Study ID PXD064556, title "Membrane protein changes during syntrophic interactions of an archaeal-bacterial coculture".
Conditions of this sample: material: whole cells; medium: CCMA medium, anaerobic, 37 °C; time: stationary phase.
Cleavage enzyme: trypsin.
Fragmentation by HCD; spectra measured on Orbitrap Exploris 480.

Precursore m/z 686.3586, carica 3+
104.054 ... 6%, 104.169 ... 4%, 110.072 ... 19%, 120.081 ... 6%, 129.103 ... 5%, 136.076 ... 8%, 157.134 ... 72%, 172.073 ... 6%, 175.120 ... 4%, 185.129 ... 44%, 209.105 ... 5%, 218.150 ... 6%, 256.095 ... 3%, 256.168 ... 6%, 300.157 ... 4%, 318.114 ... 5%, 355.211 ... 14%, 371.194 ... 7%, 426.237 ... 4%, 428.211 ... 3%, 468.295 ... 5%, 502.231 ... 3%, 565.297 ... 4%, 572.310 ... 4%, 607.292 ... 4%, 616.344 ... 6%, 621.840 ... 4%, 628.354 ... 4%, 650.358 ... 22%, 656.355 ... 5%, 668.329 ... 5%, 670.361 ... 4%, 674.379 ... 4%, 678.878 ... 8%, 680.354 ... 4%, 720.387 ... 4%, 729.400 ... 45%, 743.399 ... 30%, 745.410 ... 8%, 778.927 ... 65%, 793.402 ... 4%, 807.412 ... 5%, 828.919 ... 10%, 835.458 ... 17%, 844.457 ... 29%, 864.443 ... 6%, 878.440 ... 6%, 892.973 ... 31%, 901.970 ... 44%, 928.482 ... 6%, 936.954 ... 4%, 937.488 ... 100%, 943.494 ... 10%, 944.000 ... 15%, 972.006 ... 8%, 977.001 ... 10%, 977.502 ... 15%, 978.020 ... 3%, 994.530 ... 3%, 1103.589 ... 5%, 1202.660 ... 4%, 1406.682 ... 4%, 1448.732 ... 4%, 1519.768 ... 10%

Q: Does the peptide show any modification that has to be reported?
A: None.

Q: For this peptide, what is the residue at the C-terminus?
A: R = arginine.

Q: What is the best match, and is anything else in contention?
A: NGTDLAWGVRELEALQER (firm)

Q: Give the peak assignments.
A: y(15)(2+) 892.973 | y(12)(2+) 743.399 | y(11)(2+) 650.358 | y(14)(2+) 835.458 | y(16)(2+) isotope 944.000 | y(16)(2+) 943.494 | y(17)(2+) 972.006 | internal LQE 371.194 | b(2) 172.073 | y(5) 616.344 | internal DLA 300.157 | y(9)(2+) 572.310 | y(1) 175.120 | precursor-H2O(3+) 680.354 | y(10)(2+) 621.840 | b(3)-NH3 256.095

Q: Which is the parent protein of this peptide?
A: succinate dehydrogenase (fdrA, Q726C9, Nitratidesulfovibrio vulgaris), residues 485 to 502.